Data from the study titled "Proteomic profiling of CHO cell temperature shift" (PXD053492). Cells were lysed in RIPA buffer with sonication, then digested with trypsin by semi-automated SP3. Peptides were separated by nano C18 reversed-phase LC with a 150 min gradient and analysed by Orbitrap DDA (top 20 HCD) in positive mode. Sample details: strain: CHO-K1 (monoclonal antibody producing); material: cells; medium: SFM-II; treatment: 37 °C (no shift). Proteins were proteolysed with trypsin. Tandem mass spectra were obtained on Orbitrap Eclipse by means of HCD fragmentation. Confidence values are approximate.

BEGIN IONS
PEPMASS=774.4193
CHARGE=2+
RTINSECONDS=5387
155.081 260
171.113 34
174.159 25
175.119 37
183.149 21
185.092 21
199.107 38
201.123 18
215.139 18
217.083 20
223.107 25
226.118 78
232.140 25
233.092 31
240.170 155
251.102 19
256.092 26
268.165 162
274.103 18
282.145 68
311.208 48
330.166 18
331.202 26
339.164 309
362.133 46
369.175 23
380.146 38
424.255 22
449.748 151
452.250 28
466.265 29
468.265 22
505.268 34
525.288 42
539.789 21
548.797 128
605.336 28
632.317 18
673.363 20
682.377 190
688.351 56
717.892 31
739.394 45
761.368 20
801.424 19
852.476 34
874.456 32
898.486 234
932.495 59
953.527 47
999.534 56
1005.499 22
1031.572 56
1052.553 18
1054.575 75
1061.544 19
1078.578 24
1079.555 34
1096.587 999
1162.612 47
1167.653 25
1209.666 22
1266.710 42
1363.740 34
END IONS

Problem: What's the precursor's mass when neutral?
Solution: 1546.824 Da [(m/z − 1.00728) × 2].

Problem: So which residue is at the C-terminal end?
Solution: It is arginine (R).

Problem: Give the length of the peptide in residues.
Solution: 15 residues.

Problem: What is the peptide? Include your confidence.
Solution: [Acetyl]-AAPGLPTPLYGHVGR, probability 99%

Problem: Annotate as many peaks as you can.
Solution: 175.119 y1, 232.140 y2, 468.265 y4, 525.288 y5, 688.351 y6, 801.424 y7, 898.486 y8, 449.748 y8 2+, 999.534 y9, 1096.587 y10, 548.797 y10 2+, 1209.666 y11, 605.336 y11 2+, 1363.740 y13, 682.377 y13 2+, 717.892 y14 2+, 185.092 b2, 282.145 b3, 339.164 b4, 452.250 b5, 1078.578 y10-H2O, 1079.555 y10-NH3, 539.789 y10-H2O 2+, 673.363 y13-H2O 2+, 424.255 a5, 155.081 int. PG, 171.113 int. GL, 199.107 int. PT, 226.118 int. APG, 268.165 int. PGL, 466.265 int. PGLPT
Probable second peptide in the scan: YSELTTLTSQYIK, charge 2, m/z 773.90; its peaks: 251.102 b2, 380.146 b3, 739.394 y6, 852.476 y7, 953.527 y8, 1054.575 y9, 1167.653 y10